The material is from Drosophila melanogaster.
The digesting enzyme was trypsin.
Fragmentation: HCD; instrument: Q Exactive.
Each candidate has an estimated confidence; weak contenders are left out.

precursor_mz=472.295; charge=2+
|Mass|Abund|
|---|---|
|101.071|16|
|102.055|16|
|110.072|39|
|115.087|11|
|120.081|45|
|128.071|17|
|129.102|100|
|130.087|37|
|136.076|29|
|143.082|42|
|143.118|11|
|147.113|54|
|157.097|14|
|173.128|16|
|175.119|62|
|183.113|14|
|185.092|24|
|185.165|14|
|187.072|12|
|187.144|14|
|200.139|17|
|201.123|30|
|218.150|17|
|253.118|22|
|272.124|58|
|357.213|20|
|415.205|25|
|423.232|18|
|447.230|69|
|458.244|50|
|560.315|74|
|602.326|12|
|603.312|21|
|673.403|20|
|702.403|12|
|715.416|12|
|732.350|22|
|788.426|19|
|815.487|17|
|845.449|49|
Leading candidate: KLEELLAK
Confidence: 90%
Lower-ranked matches: nothing close
Modified residues: none; Chemical formula: C43H78N10O13; Matched intensity: 26%; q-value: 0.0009; Taxon: Drosophila melanogaster; Precursor neutral mass: 942.575 Da
Peak annotations:
y1-H2O 129.102
y1 147.113
y1-NH3 130.087
y2-NH3 201.123
y7 815.487
y2 218.150
y2-H2O 200.139
immonium E 102.055
y6 702.403